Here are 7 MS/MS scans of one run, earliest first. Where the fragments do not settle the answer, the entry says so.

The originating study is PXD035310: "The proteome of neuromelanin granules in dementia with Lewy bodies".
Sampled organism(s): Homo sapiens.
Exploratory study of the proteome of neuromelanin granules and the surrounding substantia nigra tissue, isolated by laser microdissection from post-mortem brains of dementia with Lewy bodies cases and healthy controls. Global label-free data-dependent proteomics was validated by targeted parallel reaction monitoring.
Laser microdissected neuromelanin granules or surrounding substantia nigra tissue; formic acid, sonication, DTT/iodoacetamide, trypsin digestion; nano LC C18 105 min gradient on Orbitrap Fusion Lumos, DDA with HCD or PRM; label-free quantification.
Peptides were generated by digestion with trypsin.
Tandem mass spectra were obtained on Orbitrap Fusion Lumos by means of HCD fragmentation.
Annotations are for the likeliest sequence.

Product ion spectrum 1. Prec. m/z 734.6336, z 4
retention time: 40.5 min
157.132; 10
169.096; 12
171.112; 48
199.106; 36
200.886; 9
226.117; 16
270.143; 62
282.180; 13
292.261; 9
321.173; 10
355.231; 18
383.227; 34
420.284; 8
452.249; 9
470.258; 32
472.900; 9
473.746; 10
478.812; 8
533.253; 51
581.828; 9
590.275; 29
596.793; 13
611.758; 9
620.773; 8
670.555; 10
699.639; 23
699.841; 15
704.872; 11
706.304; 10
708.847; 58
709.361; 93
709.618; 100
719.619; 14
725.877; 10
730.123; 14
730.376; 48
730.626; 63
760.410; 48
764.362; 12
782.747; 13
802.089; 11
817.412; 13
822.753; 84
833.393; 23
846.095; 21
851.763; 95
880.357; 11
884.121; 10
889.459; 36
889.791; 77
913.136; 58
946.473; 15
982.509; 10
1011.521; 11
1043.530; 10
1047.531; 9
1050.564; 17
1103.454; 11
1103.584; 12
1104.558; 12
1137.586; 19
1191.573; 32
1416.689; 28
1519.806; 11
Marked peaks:
- 321.173: y3
- 533.253: y5
- 833.393: y7
- 946.473: y8
- 473.746: y8 2+
- 1047.531: y9
- 1191.573: y11
- 1416.689: y13
- 708.847: y13 2+
- 472.900: y13 3+
- 822.753: y22 3+
- 851.763: y23 3+
- 889.459: y24 3+
- 913.136: y25 3+
- 199.106: b2
- 270.143: b3
- 383.227: b4
- 470.258: b5
- 581.828: b11 2+
- 1519.806: b14
- 760.410: b14 2+
- 699.841: y13-H2O 2+
- 764.362: y14-NH3 2+
- 452.249: b5-H2O
- 171.112: a2
- 355.231: a4
- 730.123: parent-H2O 4+
- 730.376: parent-NH3 4+
- 169.096: int PA
- 226.117: int PQ
- 282.180: int PAL
- 730.626: parent-NH3 4+ isotope
- 889.791: y24 3+ isotope
Plausible peptides:
- TPALSPQRPLTTQQPQSGTLK(+57.02)DPDSSK, probability 0.30
- TPALSPQRPLTTQQPQSGTLKD(+57.02)PDSSK, probability 0.25
- TPALSPQRPLTTQQPQSGTLKDPD(+57.02)SSK, probability 0.15
- other, probability 0.30
These differ only in where the modification sits.

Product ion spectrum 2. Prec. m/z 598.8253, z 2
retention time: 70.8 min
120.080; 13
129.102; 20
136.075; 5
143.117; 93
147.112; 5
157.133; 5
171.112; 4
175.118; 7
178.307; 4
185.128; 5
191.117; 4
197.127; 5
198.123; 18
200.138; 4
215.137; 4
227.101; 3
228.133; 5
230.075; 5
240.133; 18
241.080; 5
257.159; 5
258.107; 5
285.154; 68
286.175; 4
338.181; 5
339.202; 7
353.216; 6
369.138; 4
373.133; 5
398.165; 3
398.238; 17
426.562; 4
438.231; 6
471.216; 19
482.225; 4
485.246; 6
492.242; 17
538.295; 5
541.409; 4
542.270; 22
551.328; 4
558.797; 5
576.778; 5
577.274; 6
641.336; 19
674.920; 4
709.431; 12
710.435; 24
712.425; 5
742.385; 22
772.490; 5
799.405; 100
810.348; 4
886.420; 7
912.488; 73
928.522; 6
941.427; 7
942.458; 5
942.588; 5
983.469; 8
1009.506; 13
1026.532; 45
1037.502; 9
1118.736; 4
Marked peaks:
- 175.118: y1
- 338.181: y2
- 485.246: y3
- 542.270: y4
- 641.336: y5
- 742.385: y6
- 799.405: y7
- 912.488: y8
- 1026.532: y9
- 171.112: b1
- 285.154: b2
- 398.238: b3
- 1009.506: y9-NH3
- 438.231: b4-NH3
- 538.295: b5-H2O
- 143.117: a1
- 257.159: a2
- 200.138: int NL-CO
- 228.133: int NL
- 120.080: imm F
- 136.075: imm Y
Plausible peptides:
- (+57.02)-LNLGTVGFYR, probability 0.85
- other, probability 0.15
Matched intensity: 64%
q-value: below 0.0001
From protein: Puromycin-sensitive aminopeptidase (NPEPPS, P55786)

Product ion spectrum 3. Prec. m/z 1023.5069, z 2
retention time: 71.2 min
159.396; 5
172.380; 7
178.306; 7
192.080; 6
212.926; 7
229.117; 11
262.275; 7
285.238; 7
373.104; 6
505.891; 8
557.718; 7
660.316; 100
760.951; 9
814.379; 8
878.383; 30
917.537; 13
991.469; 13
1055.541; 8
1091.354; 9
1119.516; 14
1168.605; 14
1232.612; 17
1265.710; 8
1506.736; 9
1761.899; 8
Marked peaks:
- 660.316: y6
- 878.383: y7
- 991.469: y8
- 1119.516: y9
- 1232.612: y10
- 229.117: b2
- 814.379: b7
- 1055.541: b9
- 1168.605: b10
Plausible peptides:
- VELSEQQLQLW(+31.99)PSDVDK, probability 0.40
- other, probability 0.60

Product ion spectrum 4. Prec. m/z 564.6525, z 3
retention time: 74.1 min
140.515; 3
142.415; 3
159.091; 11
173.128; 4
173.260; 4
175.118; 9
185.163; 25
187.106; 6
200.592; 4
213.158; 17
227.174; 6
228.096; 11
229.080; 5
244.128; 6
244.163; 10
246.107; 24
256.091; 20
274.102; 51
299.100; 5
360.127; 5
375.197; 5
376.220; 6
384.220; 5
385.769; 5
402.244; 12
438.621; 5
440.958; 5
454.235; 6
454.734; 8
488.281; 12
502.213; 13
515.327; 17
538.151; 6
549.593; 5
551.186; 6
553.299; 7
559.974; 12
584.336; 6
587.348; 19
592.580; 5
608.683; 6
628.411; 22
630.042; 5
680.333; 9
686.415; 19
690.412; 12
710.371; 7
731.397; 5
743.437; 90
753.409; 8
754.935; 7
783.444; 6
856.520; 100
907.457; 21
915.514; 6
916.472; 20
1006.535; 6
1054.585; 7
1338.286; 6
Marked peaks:
- 175.118: y1
- 375.197: y3
- 488.281: y4
- 587.348: y5
- 686.415: y6
- 227.174: b2
- 680.333: b6
- 907.457: b8
- 454.235: b8 2+
- 1006.535: b9
- 553.299: b10 2+
Plausible peptides:
- LLH(+57.02)DSGLNVVVLEAR, probability 0.50
- LLHD(+57.02)SGLNVVVLEAR, probability 0.15
- (+57.02)-LLHDSGLNVVVLEAR, probability 0.05
- other, probability 0.30
These differ only in where the modification sits.

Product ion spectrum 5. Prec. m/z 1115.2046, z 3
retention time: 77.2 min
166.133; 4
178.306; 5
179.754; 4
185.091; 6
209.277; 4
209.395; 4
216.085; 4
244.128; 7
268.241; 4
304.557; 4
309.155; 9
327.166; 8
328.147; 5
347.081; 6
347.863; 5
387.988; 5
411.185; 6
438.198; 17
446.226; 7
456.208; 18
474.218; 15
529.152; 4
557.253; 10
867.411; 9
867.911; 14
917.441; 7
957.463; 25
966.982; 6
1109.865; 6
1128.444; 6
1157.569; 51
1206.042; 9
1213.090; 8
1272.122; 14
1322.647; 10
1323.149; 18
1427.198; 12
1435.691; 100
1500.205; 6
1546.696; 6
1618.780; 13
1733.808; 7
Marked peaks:
- 1618.780: y14
- 1733.808: y15
- 867.411: y15 2+
- 1157.569: y21 2+
- 1272.122: y23 2+
- 1322.647: y24 2+
- 1435.691: y26 2+
- 1500.205: y27 2+
- 244.128: b3
- 474.218: b5
- 957.463: y17-H2O 2+
- 1213.090: y22-NH3 2+
- 327.166: b4-H2O
- 456.208: b5-H2O
- 446.226: a5
- 328.147: int TEP
- 557.253: int PETTQ
- 867.911: y15 2+ isotope
- 1323.149: y24 2+ isotope
Plausible peptides:
- AATTEPETTQPEGVVVN(+0.98)GREEEQTAEEILSK, probability 0.90
Matched intensity: 71%
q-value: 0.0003
From protein: Beta-adducin (ADD2, P35612)

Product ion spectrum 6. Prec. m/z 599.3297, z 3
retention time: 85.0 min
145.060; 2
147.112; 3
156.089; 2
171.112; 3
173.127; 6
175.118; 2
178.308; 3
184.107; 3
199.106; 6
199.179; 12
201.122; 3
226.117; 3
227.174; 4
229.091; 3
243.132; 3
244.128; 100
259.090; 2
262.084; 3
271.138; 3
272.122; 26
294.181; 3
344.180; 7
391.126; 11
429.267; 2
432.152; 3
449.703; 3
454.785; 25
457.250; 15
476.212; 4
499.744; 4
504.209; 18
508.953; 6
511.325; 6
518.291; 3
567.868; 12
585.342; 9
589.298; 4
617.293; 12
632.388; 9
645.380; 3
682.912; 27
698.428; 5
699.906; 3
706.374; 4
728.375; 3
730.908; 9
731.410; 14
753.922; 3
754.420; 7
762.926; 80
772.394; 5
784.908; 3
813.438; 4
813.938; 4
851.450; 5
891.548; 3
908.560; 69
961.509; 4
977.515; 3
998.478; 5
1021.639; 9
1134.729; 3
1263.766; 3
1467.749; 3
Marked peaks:
- 175.118: y1
- 457.250: y4
- 585.342: y5
- 698.428: y6
- 908.560: y8
- 454.785: y8 2+
- 1021.639: y9
- 511.325: y9 2+
- 1134.729: y10
- 567.868: y10 2+
- 1263.766: y11
- 632.388: y11 2+
- 682.912: y12 2+
- 762.926: y13 2+
- 508.953: y13 3+
- 272.122: b2
- 432.152: b3
- 753.922: y13-H2O 2+
- 754.420: y13-NH3 2+
- 145.060: a1
- 244.128: a2
- 199.179: int LL-CO
- 226.117: int PQ
- 227.174: int LL
- 243.132: int EL
- 262.084: int C(+57.02)T
- 344.180: int TEL
- 391.126: int C(+57.02)TE
- 504.209: int C(+57.02)TEL
Plausible peptides:
- (+57.02)-DVC(+57.02)TELLPLIKPQGR, probability 0.45
- D(+57.02)VC(+57.02)TELLPLIKPQGR, probability 0.20
- other, probability 0.35
These differ only in where the modification sits.

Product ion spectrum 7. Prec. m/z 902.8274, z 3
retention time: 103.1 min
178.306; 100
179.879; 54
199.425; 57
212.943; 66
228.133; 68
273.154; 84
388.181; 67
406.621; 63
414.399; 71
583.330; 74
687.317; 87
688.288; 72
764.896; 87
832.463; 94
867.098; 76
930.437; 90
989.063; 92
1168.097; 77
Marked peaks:
- 583.330: y11 2+
- 832.463: y17 2+
- 989.063: y20 2+
- 273.154: b2
- 388.181: b3
- 930.437: b8
- 228.133: int AGV
Plausible peptides:
- (+57.02)-SKDDQVTVIGAGVTLHEALAAAELLK, probability 0.25
- SK(+57.02)DDQVTVIGAGVTLHEALAAAELLK, probability 0.10
- other, probability 0.65
These differ only in where the modification sits.